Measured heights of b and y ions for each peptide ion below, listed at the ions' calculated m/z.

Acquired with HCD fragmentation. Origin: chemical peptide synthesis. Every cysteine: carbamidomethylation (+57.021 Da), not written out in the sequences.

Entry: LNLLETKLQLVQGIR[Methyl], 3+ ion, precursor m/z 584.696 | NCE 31
ion 228.134: 100 [b2]
ion 706.435: 72 [y12^2]
ion 762.977: 58 [y13^2]
ion 649.893: 51 [y11^2]
ion 585.372: 47 [y10^2]
ion 940.594: 46 [y8]
ion 827.510: 45 [y7]
ion 487.299: 42 [y4]
ion 586.367: 40 [y5]
ion 699.451: 35 [y6]
ion 341.218: 33 [b3]
ion 819.999: 23 [y14^2]
ion 359.240: 19 [y3]
ion 534.848: 17 [y9^2]
ion 189.135: 10 [y1]
ion 1169.736: 7 [y10]
ion 1068.689: 6 [y9]
ion 697.424: 5 [b12^2]
ion 1053.630: 5 [b9]
ion 812.488: 4 [b7]
ion 925.572: 4 [b8]
ion 302.219: 3 [y2]
ion 1166.714: 3 [b10]
ion 1298.779: 3 [y11]

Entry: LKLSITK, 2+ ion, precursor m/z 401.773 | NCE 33
ion 561.361: 100 [y5]
ion 248.160: 63 [y2]
ion 448.277: 43 [y4]
ion 689.456: 38 [y6]
ion 147.113: 26 [y1]
ion 242.186: 15 [b2]
ion 345.231: 15 [y6^2]
ion 361.245: 15 [y3]
ion 442.302: 8 [b4]
ion 355.270: 7 [b3]
ion 555.386: 2 [b5]

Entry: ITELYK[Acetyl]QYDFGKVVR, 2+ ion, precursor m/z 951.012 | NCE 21
ion 705.441: 100 [y6]
ion 1281.695: 73 [y10]
ion 1196.583: 72 [b9]
ion 1111.589: 71 [y9]
ion 779.425: 66 [y12^2]
ion 983.531: 59 [y8]
ion 843.946: 56 [y13^2]
ion 722.883: 27 [y11^2]
ion 641.351: 26 [y10^2]
ion 820.468: 25 [y7]
ion 894.470: 24 [y14^2]
ion 344.182: 22 [b3]
ion 373.256: 21 [y3]
ion 457.266: 21 [b4]
ion 1081.556: 21 [b8]
ion 175.119: 19 [y1]

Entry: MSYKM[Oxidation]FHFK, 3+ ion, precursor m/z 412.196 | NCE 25
ion 552.271: 100 [y8^2]
ion 508.755: 25 [y7^2]
ion 427.223: 14 [y6^2]
ion 294.181: 12 [y2]
ion 725.344: 10 [y5]
ion 147.113: 7 [y1]
ion 578.309: 7 [y4]
ion 853.439: 7 [y6]
ion 219.080: 5 [b2]
ion 431.240: 5 [y3]
ion 363.176: 2 [y5^2]
ion 471.204: 1 [b7^2]

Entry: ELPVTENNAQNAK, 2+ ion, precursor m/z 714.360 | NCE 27
ion 593.297: 100 [y11^2]
ion 989.465: 20 [y9]
ion 1185.586: 9 [y11]
ion 759.374: 6 [y7]
ion 888.417: 6 [y8]
ion 243.134: 4 [b2]
ion 1088.533: 3 [y10]
ion 218.150: 2 [y2]
ion 332.193: 2 [y3]
ion 340.187: 2 [b3]
ion 460.251: 2 [y4]
ion 495.236: 2 [y9^2]
ion 531.289: 2 [y5]
ion 645.331: 2 [y6]
ion 147.113: 1 [y1]
ion 649.839: 1 [y12^2]

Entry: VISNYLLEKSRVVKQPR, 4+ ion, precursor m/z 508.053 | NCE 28
ion 606.351: 100 [y15^3]
ion 644.046: 19 [y16^3]
ion 670.412: 14 [y11^2]
ion 726.954: 10 [y12^2]
ion 213.160: 7 [b2]
ion 613.870: 7 [y10^2]
ion 808.486: 6 [y13^2]
ion 577.341: 5 [y14^3]
ion 539.326: 4 [y13^3]
ion 549.349: 3 [y9^2]
ion 485.301: 2 [y8^2]
ion 865.507: 1 [y14^2]
ion 909.023: 1 [y15^2]

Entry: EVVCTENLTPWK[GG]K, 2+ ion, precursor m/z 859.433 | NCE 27
ion 672.383: 100 [y4]
ion 773.430: 41 [y5]
ion 1230.648: 34 [y9]
ion 1390.678: 32 [y10]
ion 229.118: 30 [b2]
ion 745.377: 25 [y11^2]
ion 695.843: 22 [y10^2]
ion 1000.557: 22 [y7]
ion 1129.600: 22 [y8]
ion 886.515: 12 [y6]
ion 389.251: 11 [y2]
ion 147.113: 10 [y1]
ion 1489.747: 10 [y11]
ion 328.187: 9 [b3]
ion 945.435: 8 [b8]
ion 1046.482: 8 [b9]
ion 575.330: 5 [y3]
ion 832.351: 4 [b7]
ion 488.217: 2 [b4]
ion 589.265: 2 [b5]

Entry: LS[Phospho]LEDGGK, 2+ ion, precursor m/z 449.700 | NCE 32
ion 261.156: 100 [y3]
ion 376.183: 73 [y4]
ion 505.225: 64 [y5]
ion 618.309: 35 [y6]
ion 147.113: 22 [y1]
ion 204.134: 22 [y2]
ion 785.308: 16 [y7]
ion 281.090: 9 [b2]
ion 523.216: 2 [b4]

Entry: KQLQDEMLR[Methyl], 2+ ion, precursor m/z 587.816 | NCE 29
ion 918.471: 100 [y7]
ion 1046.530: 46 [y8]
ion 805.387: 37 [y6]
ion 677.329: 22 [y5]
ion 562.302: 16 [y4]
ion 189.135: 10 [y1]
ion 257.161: 8 [b2]
ion 370.245: 7 [b3]
ion 433.259: 7 [y3]
ion 302.219: 6 [y2]
ion 523.769: 5 [y8^2]
ion 613.330: 5 [b5]
ion 986.498: 3 [b8]
ion 742.373: 1 [b6]
ion 873.413: 1 [b7]

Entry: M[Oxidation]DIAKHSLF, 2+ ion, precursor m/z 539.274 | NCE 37
ion 263.070: 100 [b2]
ion 376.154: 60 [b3]
ion 503.261: 59 [y4]
ion 166.086: 54 [y1]
ion 702.393: 47 [y6]
ion 400.192: 28 [b7^2]
ion 631.356: 28 [y5]
ion 279.170: 18 [y2]
ion 799.377: 16 [b7]
ion 815.477: 15 [y7]
ion 356.676: 10 [b6^2]
ion 447.191: 8 [b4]
ion 930.504: 8 [y8]
ion 408.242: 7 [y7^2]
ion 575.286: 7 [b5]
ion 456.734: 5 [b8^2]
ion 465.756: 5 [y8^2]
ion 351.700: 3 [y6^2]

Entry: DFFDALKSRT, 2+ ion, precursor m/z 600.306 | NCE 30
ion 469.259: 100 [y8^2]
ion 263.103: 72 [b2]
ion 790.442: 69 [y7]
ion 491.294: 50 [y4]
ion 675.415: 48 [y6]
ion 937.510: 48 [y8]
ion 542.793: 43 [y9^2]
ion 604.378: 43 [y5]
ion 363.199: 34 [y3]
ion 395.725: 22 [y7^2]
ion 525.198: 15 [b4]
ion 596.235: 15 [b5]
ion 540.777: 14 [b9^2]
ion 338.211: 13 [y6^2]
ion 410.171: 12 [b3]
ion 276.167: 5 [y2]
ion 709.319: 4 [b6]
ion 120.066: 3 [y1]
ion 302.692: 1 [y5^2]

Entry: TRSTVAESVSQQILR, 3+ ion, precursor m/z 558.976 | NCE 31
ion 744.436: 100 [y6]
ion 832.416: 33 [b8]
ion 529.346: 26 [y4]
ion 545.304: 22 [b5]
ion 616.341: 22 [b6]
ion 657.404: 22 [y5]
ion 175.119: 16 [y1]
ion 930.537: 13 [y8]
ion 931.484: 13 [b9]
ion 288.203: 11 [y2]
ion 401.287: 11 [y3]
ion 843.505: 10 [y7]
ion 416.712: 5 [b8^2]
ion 446.236: 4 [b4]
ion 509.762: 4 [b10^2]
ion 372.722: 3 [y6^2]
ion 1018.516: 3 [b10]
ion 1059.579: 2 [y9]
ion 1146.575: 2 [b11]
ion 308.674: 1 [b6^2]
ion 422.256: 1 [y7^2]